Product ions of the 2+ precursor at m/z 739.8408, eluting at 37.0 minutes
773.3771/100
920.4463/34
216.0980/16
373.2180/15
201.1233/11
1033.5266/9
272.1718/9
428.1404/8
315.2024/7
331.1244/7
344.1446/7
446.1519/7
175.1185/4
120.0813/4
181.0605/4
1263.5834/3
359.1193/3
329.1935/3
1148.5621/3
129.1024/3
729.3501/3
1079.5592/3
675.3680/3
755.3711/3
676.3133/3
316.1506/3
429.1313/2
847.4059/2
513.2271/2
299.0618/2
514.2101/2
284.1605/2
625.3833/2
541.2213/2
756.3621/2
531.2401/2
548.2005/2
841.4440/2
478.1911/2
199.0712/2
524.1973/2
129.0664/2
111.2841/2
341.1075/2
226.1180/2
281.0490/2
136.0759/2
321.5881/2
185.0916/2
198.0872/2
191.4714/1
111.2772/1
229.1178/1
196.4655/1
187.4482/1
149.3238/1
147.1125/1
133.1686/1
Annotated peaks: imm. F (120.0813) | y1 (175.1185) | b2-H2O (198.0872) | b2-NH3 (199.0712) | internal DL-CO (201.1233) | b2 (216.0980) | internal DL (229.1178) | y2 (272.1718) | b3 (331.1244) | internal DDL (344.1446) | internal QDD (359.1193) | y3 (373.2180) | b4-H2O (428.1404) | b4 (446.1519) | b5-H2O (541.2213) | y7-H2O (755.3711) | y7 (773.3771) | y8 (920.4463) | y9 (1033.5266) | y10 (1148.5621) | y11 (1263.5834)
Top hit: SQDDLFPTSDTPR
ID confidence: 99%
Monoisotopic mass: 1477.6685 Da | Matched intensity: 75% | Backbone bonds with an ion: 8 of 12 | Protein: RNA polymerase II-associated protein 3 (RPAP3, Q9H6T3) | Location: 481-493 | Protein's organism: Homo sapiens | Order taken from the database: S1-Q2, P7-D10

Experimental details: The sample was sourced from Homo sapiens. Fragmentation by HCD.